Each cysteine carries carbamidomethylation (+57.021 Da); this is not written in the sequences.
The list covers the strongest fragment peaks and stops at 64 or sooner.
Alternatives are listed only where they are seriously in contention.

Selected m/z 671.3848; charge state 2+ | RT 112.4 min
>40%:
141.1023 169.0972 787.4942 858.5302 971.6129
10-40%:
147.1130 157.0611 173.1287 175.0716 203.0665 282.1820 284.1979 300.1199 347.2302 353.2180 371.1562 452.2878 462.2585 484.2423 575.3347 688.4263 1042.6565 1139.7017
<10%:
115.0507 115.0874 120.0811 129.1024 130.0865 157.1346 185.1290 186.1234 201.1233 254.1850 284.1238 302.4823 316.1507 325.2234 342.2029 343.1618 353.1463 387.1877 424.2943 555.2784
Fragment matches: 129.1024 [y1-H2O], 130.0865 [y1-NH3], 141.1023 [internal-PA-CO], 147.1130 [y1], 157.1346 [internal-AL-CO], 169.0972 [internal-PA], 173.1287 [internal-SL-CO], 175.0716 [a2], 185.1290 [internal-AL], 201.1233 [internal-SL], 203.0665 [b2], 282.1820 [internal-PAL], 284.1238 [internal-DPA], 284.1979 [internal-LAV], 300.1199 [b3], 316.1507 [internal-LDS], 342.2029 [internal-LLD], 343.1618 [a4], 347.2302 [y3], 353.1463 [b4-H2O], 353.2180 [internal-PALA], 371.1562 [b4], 452.2878 [internal-PALAV], 462.2585 [y4], 484.2423 [b5], 555.2784 [b6], 575.3347 [y5], 688.4263 [y6], 787.4942 [y7], 858.5302 [y8], 971.6129 [y9], 1042.6565 [y10], 1139.7017 [y11]
Candidate sequences:
#1 SDPALAVLLDSLK, almost certain, 99%
Formula: C60H104N14O20
Matched intensity: 93%
Bonds covered: 10 of 12
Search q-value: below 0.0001
Neutral mass: 1340.755 Da

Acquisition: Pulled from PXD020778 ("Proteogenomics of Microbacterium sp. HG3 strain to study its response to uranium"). Source organism: Microbacterium sp. The sample: strain: HG3. The protease here was trypsin. Source instrument: Q Exactive HF.